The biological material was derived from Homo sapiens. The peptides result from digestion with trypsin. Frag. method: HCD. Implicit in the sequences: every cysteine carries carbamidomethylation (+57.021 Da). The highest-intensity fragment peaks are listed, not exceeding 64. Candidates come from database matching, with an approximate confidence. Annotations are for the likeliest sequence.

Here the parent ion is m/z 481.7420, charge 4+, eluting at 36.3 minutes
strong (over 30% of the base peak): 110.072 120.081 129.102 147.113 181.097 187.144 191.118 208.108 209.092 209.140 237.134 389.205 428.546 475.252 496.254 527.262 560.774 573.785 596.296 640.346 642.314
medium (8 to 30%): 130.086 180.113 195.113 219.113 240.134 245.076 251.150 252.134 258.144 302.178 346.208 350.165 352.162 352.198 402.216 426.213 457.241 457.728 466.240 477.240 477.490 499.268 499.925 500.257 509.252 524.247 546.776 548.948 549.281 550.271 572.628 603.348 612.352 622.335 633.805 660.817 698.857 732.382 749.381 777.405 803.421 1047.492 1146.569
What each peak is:
ion	m/z
y1 +K	147.113
y3 +AQ	346.208
y4 +E	475.252
y5 +K	603.348
y5++	302.178
y6 +E	732.382
y7 +A	803.421
y7++	402.216
y9 +DE	1047.492
y9++	524.247
y10 +V	1146.569
y10++	573.785
y11++ +H	642.314
y11+++	428.546
y12++ +I	698.857
y12+++	466.240
y13++ +T	749.381
y13+++	499.925
y14+++ +F	548.948
y15+++ +A	572.628
b2 +(-17.03)-QP	209.092
y1-H2O	129.102
y1-NH3	130.086
y2-NH3	258.144
y4-H2O	457.241
y8-H2O++	457.728
y11-NH3++	633.805
a2	181.097
a3	252.134
prec-H2O++++	477.240
prec-NH3++++	477.490
int. AF-CO	191.118
int. HV-CO	209.140
int. AF	219.113
int. HV	237.134
int. DE	245.076
int. IH	251.150
int. HVD	352.162
int. TIH	352.198
int. FTIH	499.268
H immonium	110.072
F immonium	120.081
y13+++ iso1	500.257
y14+++ iso1	549.281
Candidates: {"(-17.03)-QPAFTIHVDEAEKEAQK": "confident, 99%"}
PTMs: cyclisation to pyroglutamate on the N-terminus
Mass error: +0.8 ppm
Protein: Cyclin-A2 (CCNA2, P20248)
Protein's organism: Homo sapiens